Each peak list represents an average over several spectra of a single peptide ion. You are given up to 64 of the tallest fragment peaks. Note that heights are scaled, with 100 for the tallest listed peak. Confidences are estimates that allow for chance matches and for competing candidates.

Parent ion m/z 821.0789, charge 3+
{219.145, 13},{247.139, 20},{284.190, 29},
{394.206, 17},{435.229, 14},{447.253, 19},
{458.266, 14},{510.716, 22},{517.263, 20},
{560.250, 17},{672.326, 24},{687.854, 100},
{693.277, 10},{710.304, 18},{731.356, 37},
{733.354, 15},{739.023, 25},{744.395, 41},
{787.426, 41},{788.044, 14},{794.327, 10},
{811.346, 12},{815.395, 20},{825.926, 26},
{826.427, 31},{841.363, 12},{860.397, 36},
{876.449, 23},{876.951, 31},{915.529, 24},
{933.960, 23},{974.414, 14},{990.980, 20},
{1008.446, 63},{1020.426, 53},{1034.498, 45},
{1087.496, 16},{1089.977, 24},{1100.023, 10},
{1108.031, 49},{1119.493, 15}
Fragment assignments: y3 +PYR 435.229; y8 915.529; y8++ 458.266; y12++ 687.854; y13++ +L 744.395; y14++ +Y 825.926; y15++ +T 876.449; y16++ +D 933.960; y17++ +N 990.980; y18++ +S 1034.498; y19++ +F 1108.031; y19+++ 739.023; y20+++ +F 788.044; b2 +VF 247.139; b3 +F 394.206; b6 +SND 710.304; b7 +T 811.346; b8 +Y 974.414; b9 +L 1087.496; b6-NH3 693.277; b7-NH3 794.327; a2 219.145; p-NH3+++ 815.395; y14++ isotope 826.427; y15++ isotope 876.951
Rank 1: VFFSNDTYLPSQM(ox)PAALKPYR
Confidence: 0.99
Chemical formula: C114H169N27O32S
Residues whose order the peaks leave open: P10-M13, P14-K18, P19-R21

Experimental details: This sample is of Zea mays origin. Fragmentation technique: CID.